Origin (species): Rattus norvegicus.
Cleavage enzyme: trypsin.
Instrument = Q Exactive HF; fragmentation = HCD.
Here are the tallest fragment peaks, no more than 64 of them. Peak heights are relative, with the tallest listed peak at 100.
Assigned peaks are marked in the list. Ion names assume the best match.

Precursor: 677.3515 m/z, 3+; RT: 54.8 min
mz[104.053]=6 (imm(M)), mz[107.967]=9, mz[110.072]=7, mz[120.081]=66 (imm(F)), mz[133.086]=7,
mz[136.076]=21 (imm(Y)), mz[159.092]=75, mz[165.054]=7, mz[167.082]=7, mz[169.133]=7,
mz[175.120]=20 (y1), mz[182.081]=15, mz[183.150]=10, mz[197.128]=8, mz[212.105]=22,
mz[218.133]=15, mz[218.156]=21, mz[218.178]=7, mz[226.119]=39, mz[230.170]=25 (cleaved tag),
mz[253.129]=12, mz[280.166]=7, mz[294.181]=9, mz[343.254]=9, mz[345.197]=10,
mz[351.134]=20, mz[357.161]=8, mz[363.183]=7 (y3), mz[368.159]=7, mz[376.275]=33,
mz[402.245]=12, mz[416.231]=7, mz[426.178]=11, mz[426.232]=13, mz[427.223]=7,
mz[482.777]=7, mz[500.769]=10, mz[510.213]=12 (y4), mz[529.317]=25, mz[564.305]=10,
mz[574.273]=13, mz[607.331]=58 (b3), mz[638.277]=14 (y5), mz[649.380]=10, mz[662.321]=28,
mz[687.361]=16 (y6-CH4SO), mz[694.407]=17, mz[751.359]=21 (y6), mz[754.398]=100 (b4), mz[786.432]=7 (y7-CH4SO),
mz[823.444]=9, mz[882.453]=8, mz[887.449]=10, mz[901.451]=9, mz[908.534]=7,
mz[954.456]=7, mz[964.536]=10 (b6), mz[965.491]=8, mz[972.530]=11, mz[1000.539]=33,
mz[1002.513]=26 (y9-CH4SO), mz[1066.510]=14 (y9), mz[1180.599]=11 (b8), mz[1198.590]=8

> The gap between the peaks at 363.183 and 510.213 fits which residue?
A residue mass of 147.035, that of methionine (M) with oxidation, matches the observed gap of 147.030.

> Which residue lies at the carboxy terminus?
R, that is, arginine.

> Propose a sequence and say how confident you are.
[+229.1629]-YVDFPITDVLQM[+15.9949]MGR
ID confidence: fairly high
Runners-up: [+229.1629]-YVDFPITDVLQMM[+15.9949]GR (very low)

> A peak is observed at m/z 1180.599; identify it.
The ion b8 gives the peak at m/z 1180.599; it corresponds to the first 8 residues (YVDFPITD), charge 1+.

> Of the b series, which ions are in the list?
b3, b4, b6 and b8.

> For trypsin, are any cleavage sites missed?
No.

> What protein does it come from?
Activating signal cointegrator 1 complex subunit 3 (Ascc3, F1LPQ2), residues 1675 to 1689.